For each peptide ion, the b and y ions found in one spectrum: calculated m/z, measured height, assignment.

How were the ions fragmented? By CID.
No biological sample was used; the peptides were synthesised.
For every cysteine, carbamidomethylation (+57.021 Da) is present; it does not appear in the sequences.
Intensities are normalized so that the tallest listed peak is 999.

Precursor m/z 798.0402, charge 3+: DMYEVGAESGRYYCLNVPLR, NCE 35
247.075, 10 (b2)
288.203, 18 (y2)
385.256, 166 (y3)
410.138, 50 (b3)
436.245, 16 (y7++)
484.324, 91 (y4)
517.776, 29 (y8++)
539.181, 91 (b4)
598.256, 210 (b11++)
598.367, 210 (y5)
599.308, 61 (y9++)
638.249, 153 (b5)
677.358, 81 (y10++)
679.788, 75 (b12++)
695.271, 56 (b6)
705.869, 156 (y11++)
711.451, 132 (y6)
749.385, 237 (y12++)
761.319, 165 (b13++)
766.308, 229 (b7)
813.906, 107 (y13++)
841.335, 146 (b14++)
849.425, 185 (y14++)
871.482, 115 (y7)
877.936, 999 (y15++)
895.350, 62 (b8)
897.877, 139 (b15++)
927.470, 399 (y16++)
954.898, 109 (b16++)
982.382, 59 (b9)
991.991, 161 (y17++)
1004.432, 538 (b17++)
1034.545, 66 (y8)
1039.404, 24 (b10)
1052.959, 29 (b18++)
1073.523, 384 (y18++)
1109.501, 50 (b19++)
1139.043, 15 (y19++)
1195.505, 38 (b11)
1197.609, 18 (y9)
1353.710, 3 (y10)
1358.568, 18 (b12)
1410.731, 1 (y11)
1521.631, 14 (b13)

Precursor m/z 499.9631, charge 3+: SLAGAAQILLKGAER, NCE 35
175.119, 1 (y1)
188.103, 1 (y3++)
201.123, 76 (b2)
216.614, 1 (y4++)
272.160, 23 (b3)
280.661, 3 (y5++)
304.162, 1 (y2)
329.182, 5 (b4)
337.203, 15 (y6++)
375.199, 1 (y3)
393.745, 3 (y7++)
400.219, 10 (b5)
432.220, 10 (y4)
450.287, 2 (y8++)
471.256, 11 (b6)
514.317, 12 (y9++)
533.835, 7 (b11++)
549.835, 71 (y10++)
560.315, 1 (y5)
562.345, 1 (b12++)
585.354, 28 (y11++)
597.864, 1 (b13++)
599.315, 1 (b7)
613.864, 121 (y12++)
649.383, 999 (y13++)
662.385, 1 (b14++)
673.399, 1 (y6)
705.925, 1 (y14++)
712.399, 1 (b8)
786.483, 1 (y7)
825.483, 5 (b9)
899.567, 1 (y8)
938.567, 4 (b10)
1123.683, 1 (b12)

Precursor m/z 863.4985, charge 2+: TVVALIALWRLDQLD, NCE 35
247.129, 13 (y2)
300.192, 15 (b3)
371.229, 18 (b4)
375.187, 53 (y3)
473.243, 28 (y7++)
484.313, 38 (b5)
490.214, 78 (y4)
562.353, 81 (b10++)
565.304, 39 (y9++)
597.397, 55 (b6)
603.298, 104 (y5)
618.895, 69 (b11++)
668.434, 80 (b7)
676.408, 128 (b12++)
678.388, 51 (y11++)
740.438, 585 (b13++)
759.400, 175 (y6)
763.440, 113 (y13++)
781.518, 135 (b8)
796.980, 999 (b14++)
945.479, 117 (y7)
967.598, 106 (b9)
1058.563, 46 (y8)
1123.699, 260 (b10)
1129.600, 29 (y9)
1236.783, 161 (b11)
1242.684, 7 (y10)
1351.810, 111 (b12)
1355.768, 8 (y11)
1426.805, 10 (y12)
1479.868, 137 (b13)
1525.874, 2 (y13)

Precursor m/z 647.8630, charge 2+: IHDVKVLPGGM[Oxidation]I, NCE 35
251.150, 232 (b2)
279.137, 21 (y2)
336.159, 13 (y3)
366.177, 113 (b3)
393.180, 15 (y4)
403.250, 8 (b7++)
415.744, 2 (y8++)
465.246, 94 (b4)
465.278, 94 (y9++)
480.287, 6 (b9++)
490.233, 999 (y5)
508.798, 15 (b10++)
522.792, 4 (y10++)
582.316, 540 (b11++)
591.321, 353 (y11++)
593.341, 47 (b5)
603.317, 165 (y6)
692.409, 146 (b6)
702.385, 30 (y7)
805.493, 939 (b7)
830.480, 92 (y8)
902.546, 34 (b8)
929.549, 123 (y9)
959.567, 20 (b9)
1016.589, 35 (b10)
1044.576, 462 (y10)
1163.624, 6 (b11)
1181.635, 3 (y11)

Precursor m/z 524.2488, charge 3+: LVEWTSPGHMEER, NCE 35
175.119, 4 (y1)
213.160, 95 (b2)
217.106, 1 (y3++)
304.162, 15 (y2)
342.202, 47 (b3)
351.155, 3 (y5++)
379.666, 7 (y6++)
428.193, 108 (y7++)
433.204, 6 (y3)
471.709, 73 (y8++)
504.251, 26 (b9++)
528.282, 1 (b4)
564.245, 7 (y4)
569.771, 2 (b10++)
615.272, 231 (y10++)
629.329, 13 (b5)
634.292, 7 (b11++)
679.793, 999 (y11++)
698.814, 6 (b12++)
701.304, 5 (y5)
716.361, 9 (b6)
729.328, 49 (y12++)
758.325, 5 (y6)
813.414, 1 (b7)
855.378, 15 (y7)
870.436, 1 (b8)
942.410, 4 (y8)
1007.495, 1 (b9)
1043.458, 3 (y9)
1229.537, 1 (y10)

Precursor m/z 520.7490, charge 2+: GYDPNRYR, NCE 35
175.119, 13 (y1)
221.092, 10 (b2)
304.667, 3 (y4++)
336.119, 19 (b3)
338.182, 12 (y2)
353.193, 999 (y5++)
410.707, 24 (y6++)
433.172, 1 (b4)
433.693, 1 (b7++)
492.238, 2 (y7++)
494.283, 4 (y3)
608.326, 3 (y4)
703.316, 7 (b6)
705.379, 6 (y5)
820.406, 1 (y6)
866.379, 16 (b7)

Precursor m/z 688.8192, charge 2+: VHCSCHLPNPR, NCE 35
237.135, 152 (b2)
272.172, 98 (y2)
386.215, 38 (y3)
397.165, 94 (b3)
447.224, 15 (y7++)
483.267, 999 (y4)
484.197, 151 (b4)
570.755, 511 (y9++)
596.352, 262 (y5)
601.763, 33 (b10++)
639.285, 417 (y10++)
644.228, 292 (b5)
733.410, 255 (y6)
781.287, 210 (b6)
893.441, 124 (y7)
894.371, 652 (b7)
980.473, 354 (y8)
991.424, 33 (b8)
1105.467, 94 (b9)
1140.504, 590 (y9)
1202.519, 16 (b10)

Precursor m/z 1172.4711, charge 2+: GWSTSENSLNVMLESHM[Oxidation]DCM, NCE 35
519.220, 128 (b5)
572.151, 83 (y4)
648.262, 40 (b6)
709.210, 295 (y5)
762.305, 59 (b7)
791.822, 121 (y13++)
796.242, 846 (y6)
913.365, 120 (y15++)
925.285, 946 (y7)
956.881, 21 (y16++)
962.421, 170 (b9)
1007.405, 444 (y17++)
1017.930, 19 (b18++)
1038.369, 999 (y8)
1050.921, 600 (y18++)
1076.464, 112 (b10)
1097.946, 618 (b19++)
1143.960, 77 (y19++)
1268.478, 451 (y10)
1306.573, 103 (b12)
1382.521, 715 (y11)
1419.657, 121 (b13)
1495.605, 115 (y12)
1548.700, 324 (b14)
1582.637, 228 (y13)
1635.732, 64 (b15)
1696.680, 264 (y14)
1825.722, 51 (y15)
1912.754, 58 (y16)

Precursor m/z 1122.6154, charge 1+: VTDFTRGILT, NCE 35
316.150, 1 (b3)
346.234, 4 (y3)
403.255, 2 (y4)
463.219, 6 (b4)
559.356, 20 (y5)
564.266, 10 (b5)
660.404, 57 (y6)
720.367, 176 (b6)
777.389, 34 (b7)
807.472, 999 (y7)
890.473, 110 (b8)
922.499, 76 (y8)
1003.557, 450 (b9)
1023.547, 8 (y9)

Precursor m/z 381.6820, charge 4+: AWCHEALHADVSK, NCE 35
147.113, 12 (y1)
167.110, 2 (y3++)
224.624, 2 (y4++)
234.145, 4 (y2)
258.124, 116 (b2)
260.142, 10 (y5++)
278.110, 20 (b4++)
280.824, 6 (y8+++)
323.838, 7 (y9+++)
328.672, 8 (y6++)
333.213, 22 (y3)
335.817, 37 (b8+++)
342.632, 7 (b5++)
369.524, 18 (y10+++)
385.214, 1 (y7++)
397.838, 6 (b10+++)
420.732, 28 (y8++)
422.868, 999 (y11+++)
430.861, 5 (b11+++)
434.692, 9 (b7++)
448.240, 18 (y4)
459.872, 9 (b12+++)
484.894, 388 (y12+++)
485.254, 388 (y9++)
503.222, 15 (b8++)
519.277, 18 (y5)
538.740, 1 (b9++)
553.783, 28 (y10++)
555.213, 3 (b4)
596.254, 1 (b10++)
633.798, 11 (y11++)
645.788, 14 (b11++)
656.336, 7 (y6)
840.457, 1 (y8)

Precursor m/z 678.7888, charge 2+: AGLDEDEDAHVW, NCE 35
205.097, 86 (y1)
242.150, 160 (b3)
304.166, 160 (y2)
357.177, 307 (b4)
436.183, 17 (y7++)
441.224, 388 (y3)
486.219, 180 (b5)
512.262, 397 (y4)
527.210, 412 (b10++)
558.217, 107 (y9++)
576.744, 338 (b11++)
601.246, 289 (b6)
614.759, 601 (y10++)
627.289, 509 (y5)
643.270, 486 (y11++)
730.289, 159 (b7)
756.331, 347 (y6)
845.316, 291 (b8)
871.358, 999 (y7)
916.353, 168 (b9)
1000.401, 639 (y8)
1053.412, 362 (b10)
1115.428, 819 (y9)
1152.480, 552 (b11)
1228.512, 23 (y10)
1285.533, 5 (y11)

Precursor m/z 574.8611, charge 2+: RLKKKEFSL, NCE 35
219.134, 87 (y2)
263.695, 16 (b4++)
270.192, 26 (b2)
312.174, 5 (y5++)
327.742, 77 (b5++)
366.202, 18 (y3)
376.221, 46 (y6++)
392.264, 69 (b6++)
398.287, 104 (b3)
440.269, 59 (y7++)
465.798, 799 (b7++)
495.245, 49 (y4)
509.314, 999 (b8++)
526.382, 407 (b4)
623.340, 96 (y5)
654.477, 295 (b5)
751.435, 18 (y6)
783.520, 219 (b6)
930.588, 73 (b7)
992.614, 5 (y8)
1017.620, 20 (b8)